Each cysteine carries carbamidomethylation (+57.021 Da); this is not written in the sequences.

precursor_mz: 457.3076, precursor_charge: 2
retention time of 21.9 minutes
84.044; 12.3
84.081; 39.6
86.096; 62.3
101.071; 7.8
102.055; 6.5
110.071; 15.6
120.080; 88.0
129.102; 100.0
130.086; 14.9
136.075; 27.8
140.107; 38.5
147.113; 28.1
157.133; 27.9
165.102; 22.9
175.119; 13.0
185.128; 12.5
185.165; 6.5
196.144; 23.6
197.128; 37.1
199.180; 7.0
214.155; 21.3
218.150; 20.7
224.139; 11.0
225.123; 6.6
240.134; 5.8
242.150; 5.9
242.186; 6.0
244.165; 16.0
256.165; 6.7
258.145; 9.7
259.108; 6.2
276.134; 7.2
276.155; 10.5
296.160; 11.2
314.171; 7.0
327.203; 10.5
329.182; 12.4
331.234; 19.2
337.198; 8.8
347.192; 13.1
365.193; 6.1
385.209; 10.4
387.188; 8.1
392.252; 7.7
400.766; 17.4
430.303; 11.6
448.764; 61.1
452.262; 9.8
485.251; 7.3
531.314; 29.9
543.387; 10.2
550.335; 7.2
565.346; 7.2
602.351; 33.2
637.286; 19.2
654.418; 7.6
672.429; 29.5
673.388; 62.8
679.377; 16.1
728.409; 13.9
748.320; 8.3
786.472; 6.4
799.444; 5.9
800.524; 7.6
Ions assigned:
y1	147.113
y2	331.234
y3	430.303
y4	543.387
y5	672.429
y6	800.524
y6^2+	400.766
b2	242.186
y1-H2O	129.102
y1-NH3	130.086
y5-H2O	654.418
y6-NH3^2+	392.252
Imm-E-H2O	84.044
Imm-K-NH3	84.081
Imm-L/I	86.096
Imm-E	102.055
Likeliest peptide: IKEIVK(prop)K [90%]
Precursor error: -0.2 ppm | Matched intensity: 31% | Cleavages seen: 6 of 6 | Residues the ladder does not order: none

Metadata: Species in the dataset: Escherichia coli and Homo sapiens. Sample conditions: strain: A549; material: cells; treatment: 4% formaldehyde fixation; dose: 1 mM labeling reagent; time: 30 min labeling; medium: Ham's F-12K with 10% FBS. Digestion was done with trypsin. Acquisition details: instrument Orbitrap Eclipse, fragmentation HCD.